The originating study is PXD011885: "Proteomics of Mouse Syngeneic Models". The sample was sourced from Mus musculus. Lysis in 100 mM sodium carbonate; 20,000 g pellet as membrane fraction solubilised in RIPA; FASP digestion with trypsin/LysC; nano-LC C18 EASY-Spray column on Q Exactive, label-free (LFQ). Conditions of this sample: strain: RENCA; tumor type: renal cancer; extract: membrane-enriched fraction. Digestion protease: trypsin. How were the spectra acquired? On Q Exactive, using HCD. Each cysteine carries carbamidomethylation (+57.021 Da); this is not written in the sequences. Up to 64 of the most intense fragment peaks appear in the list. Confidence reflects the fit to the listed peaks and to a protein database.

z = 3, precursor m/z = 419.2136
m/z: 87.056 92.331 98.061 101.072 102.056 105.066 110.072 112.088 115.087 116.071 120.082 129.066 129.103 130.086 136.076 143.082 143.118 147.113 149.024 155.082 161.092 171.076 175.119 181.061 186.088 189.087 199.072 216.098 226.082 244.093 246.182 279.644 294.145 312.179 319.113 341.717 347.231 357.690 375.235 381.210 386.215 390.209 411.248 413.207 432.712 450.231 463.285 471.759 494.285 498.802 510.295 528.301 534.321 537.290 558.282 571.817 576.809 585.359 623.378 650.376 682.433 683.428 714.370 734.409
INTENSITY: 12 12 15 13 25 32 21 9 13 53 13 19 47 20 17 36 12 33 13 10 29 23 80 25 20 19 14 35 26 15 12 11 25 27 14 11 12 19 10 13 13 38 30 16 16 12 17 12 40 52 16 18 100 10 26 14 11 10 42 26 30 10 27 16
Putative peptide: ENLGQGVM[Oxidation]VHR (almost certain)
Modifications: oxidation on M8
Elemental formula: C51H86N18O17S
Monoisotopic mass: 1254.6139 Da
Precursor mass error: +4.0 ppm
Bond coverage: 7 of 10
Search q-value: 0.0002
Taxon: Mus musculus
Neutral mass: 1254.619 Da
Residues whose order the peaks leave open: E1-N2, G4-Q5, G6-V7
Assignments: imm. N at 87.056; imm. Q at 101.072; a1 at 102.056; imm. H at 110.072; imm. R-NH3 at 112.088; y1 at 175.119; a2 at 216.098; b2-H2O at 226.082; b2 at 244.093; y4 2+ at 279.644; y2 at 312.179; y6 2+ at 357.690; y3 at 411.248; precursor-H2O 3+ at 413.207; y8 2+ at 450.231; y4-CH4SO at 494.285; y4 at 558.282; y6-CH4SO at 650.376; y6 at 714.370